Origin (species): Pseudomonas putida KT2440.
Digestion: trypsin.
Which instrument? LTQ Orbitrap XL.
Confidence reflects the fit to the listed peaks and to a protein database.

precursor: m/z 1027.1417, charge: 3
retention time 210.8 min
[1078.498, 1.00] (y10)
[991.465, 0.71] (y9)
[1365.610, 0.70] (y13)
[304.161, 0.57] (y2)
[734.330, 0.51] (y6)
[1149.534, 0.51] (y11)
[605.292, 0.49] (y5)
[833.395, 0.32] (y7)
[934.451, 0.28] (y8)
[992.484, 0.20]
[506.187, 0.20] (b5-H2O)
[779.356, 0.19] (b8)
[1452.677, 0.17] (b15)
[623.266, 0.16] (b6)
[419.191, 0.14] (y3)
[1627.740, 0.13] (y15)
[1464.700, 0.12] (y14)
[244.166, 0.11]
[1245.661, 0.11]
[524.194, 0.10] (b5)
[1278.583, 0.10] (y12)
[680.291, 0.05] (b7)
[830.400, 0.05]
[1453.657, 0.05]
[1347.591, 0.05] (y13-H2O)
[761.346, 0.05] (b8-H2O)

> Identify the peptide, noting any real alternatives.
DASSYVGVAQGFGNVYVSEASGTVESVDER (high)

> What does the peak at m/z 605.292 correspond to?
The identity of the m/z 605.292 peak is y5: the last 5 residues (SVDER), charge 1+.